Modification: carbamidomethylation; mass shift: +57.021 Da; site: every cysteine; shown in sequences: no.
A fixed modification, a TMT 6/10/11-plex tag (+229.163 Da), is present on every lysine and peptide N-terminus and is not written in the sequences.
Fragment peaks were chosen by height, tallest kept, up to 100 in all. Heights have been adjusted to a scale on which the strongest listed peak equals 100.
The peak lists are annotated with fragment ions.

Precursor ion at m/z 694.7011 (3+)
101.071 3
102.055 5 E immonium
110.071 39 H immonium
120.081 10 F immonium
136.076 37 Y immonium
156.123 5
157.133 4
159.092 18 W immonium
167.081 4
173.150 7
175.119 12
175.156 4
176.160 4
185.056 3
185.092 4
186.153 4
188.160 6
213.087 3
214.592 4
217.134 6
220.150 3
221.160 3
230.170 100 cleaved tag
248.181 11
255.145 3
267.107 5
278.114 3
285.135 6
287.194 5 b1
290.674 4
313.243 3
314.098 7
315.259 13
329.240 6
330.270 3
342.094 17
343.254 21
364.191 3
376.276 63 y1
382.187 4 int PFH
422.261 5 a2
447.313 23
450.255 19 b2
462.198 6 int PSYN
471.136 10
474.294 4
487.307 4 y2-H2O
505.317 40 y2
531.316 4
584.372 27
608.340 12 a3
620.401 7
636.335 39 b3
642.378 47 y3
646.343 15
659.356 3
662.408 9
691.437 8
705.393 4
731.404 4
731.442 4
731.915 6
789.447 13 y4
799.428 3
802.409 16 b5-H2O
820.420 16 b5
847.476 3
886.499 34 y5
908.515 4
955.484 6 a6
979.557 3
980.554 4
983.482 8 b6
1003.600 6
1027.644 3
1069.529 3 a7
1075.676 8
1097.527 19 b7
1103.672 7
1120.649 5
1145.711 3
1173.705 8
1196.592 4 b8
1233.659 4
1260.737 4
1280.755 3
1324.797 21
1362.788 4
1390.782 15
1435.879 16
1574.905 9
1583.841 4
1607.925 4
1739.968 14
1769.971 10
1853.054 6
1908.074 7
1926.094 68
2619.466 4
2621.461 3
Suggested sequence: GYWPSYNVPFHEK (firm, 99%)
PTMs: only the fixed ones
Precursor error: +1.8 ppm
Share of listed intensity explained: 50%
Backbone bonds with an ion: 11 of 12
From protein: Phospholipase B-like 1 (PLBD1, Q6P4A8)
Precursor neutral mass: 2081.081 Da
Stretches of unproven order: P4-S5

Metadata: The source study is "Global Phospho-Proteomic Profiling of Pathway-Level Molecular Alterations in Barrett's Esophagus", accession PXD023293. organism=Homo sapiens. Recorded for this sample: material: esophageal biopsy; multiplexed: Barrett's esophagus, paired adjacent normal and non-Barrett's control biopsies. The proteins had been digested by trypsin. Instrument of acquisition: Q Exactive HF-X. Peaks come from MaxQuant's processed lists, in which most multiply charged fragments are given as 1+.